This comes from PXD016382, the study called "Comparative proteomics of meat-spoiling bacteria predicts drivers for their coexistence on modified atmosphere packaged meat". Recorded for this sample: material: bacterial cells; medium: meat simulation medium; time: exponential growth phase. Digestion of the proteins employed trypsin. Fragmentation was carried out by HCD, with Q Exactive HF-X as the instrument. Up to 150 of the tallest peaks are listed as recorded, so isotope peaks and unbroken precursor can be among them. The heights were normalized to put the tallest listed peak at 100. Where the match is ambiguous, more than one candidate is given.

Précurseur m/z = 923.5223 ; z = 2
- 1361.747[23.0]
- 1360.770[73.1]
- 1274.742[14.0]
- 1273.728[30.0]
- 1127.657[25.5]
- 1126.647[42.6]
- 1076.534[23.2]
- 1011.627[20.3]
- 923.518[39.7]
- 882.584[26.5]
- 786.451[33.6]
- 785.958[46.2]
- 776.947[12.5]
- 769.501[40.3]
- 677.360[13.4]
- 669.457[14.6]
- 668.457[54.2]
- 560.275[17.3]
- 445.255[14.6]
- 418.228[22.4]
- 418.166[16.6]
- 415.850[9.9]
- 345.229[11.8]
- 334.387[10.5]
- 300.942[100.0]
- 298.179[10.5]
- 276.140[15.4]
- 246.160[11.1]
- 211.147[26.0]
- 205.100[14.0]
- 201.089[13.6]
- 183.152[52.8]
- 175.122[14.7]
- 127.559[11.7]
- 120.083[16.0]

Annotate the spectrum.
y1 175.122, y2 246.160, y3 345.229, y6 668.457, y7 769.501, y8 882.584, y9 1011.627, y10 1126.647, y11 1273.728, y12 1360.770, y14(2+) 785.958, b2 205.100, b3 276.140, y14-H2O(2+) 776.947, prec(2+) 923.518, PI-CO internal 183.152, PI internal 211.147, PIS internal 298.179, PISFD internal 560.275, immonium F 120.083, y6 M+1 669.457, y10 M+1 1127.657

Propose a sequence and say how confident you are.
FGAPISFDELTPLLVAR
P(correct): 99%

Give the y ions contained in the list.
y1, y2, y3, y6, y7, y8, y9, y10, y11, y12 and y14.

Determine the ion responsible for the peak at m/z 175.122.
The annotation at m/z 175.122 is y1, which stands for the last residue (R), charge 1+.

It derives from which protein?
Metallophosphoesterase family protein (KII88_03395, A0AB35FYE5, Leuconostoc gelidum), residues 168 to 184; it is shared, with other genes numbering 2.

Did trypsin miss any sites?
Missed cleavages: none.